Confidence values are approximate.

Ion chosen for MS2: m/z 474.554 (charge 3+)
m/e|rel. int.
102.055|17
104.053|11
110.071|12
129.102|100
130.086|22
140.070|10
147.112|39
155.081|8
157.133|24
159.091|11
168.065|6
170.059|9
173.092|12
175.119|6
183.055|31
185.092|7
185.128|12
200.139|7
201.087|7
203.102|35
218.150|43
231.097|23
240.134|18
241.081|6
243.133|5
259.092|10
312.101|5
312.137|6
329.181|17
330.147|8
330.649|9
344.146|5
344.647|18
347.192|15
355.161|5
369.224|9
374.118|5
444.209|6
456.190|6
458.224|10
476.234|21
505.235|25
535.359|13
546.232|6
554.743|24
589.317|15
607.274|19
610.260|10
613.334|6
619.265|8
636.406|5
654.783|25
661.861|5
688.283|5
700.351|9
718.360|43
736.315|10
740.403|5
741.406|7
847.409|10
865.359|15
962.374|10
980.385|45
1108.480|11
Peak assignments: y1 +K 147.11, y2 +A 218.15, y3 +Q(+0.98) 347.19, y4 +E 476.23, y5 +M 607.27, y6 +E 736.32, y7 +E 865.36, y8 +D 980.39, y9 +K 1108.48, y9(2+) 554.74, y10(2+) +E 619.27, y11(2+) +A 654.78, b2 +LA 185.13, y1-H2O 129.10, y1-NH3 130.09, y2-H2O 200.14, y3-H2O 329.18, y4-H2O 458.22, y8-H2O 962.37, y9-NH3(2+) 546.23, y10-H2O(2+) 610.26, a2 157.13, internal DEE 374.12, internal AEKD 444.21, immonium E 102.06, immonium M 104.05
Peptide: LAEKDEEMEQ(+0.98)AK (confident, 99%)
Calculated monoisotopic mass: 1420.6392 Da; Intensity explained: 55%; Backbone bonds with an ion: 11 of 11; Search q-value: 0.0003; Residues whose order the peaks leave open: none

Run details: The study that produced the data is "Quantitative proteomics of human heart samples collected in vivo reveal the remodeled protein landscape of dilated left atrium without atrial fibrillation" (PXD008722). Sample origin: Homo sapiens. The sample: material: right atrium biopsy; clinical group: mitral valve regurgitation; fraction: 3. Peptides were generated by digestion with trypsin. The instrument in this experiment was Q Exactive; ions were fragmented by HCD.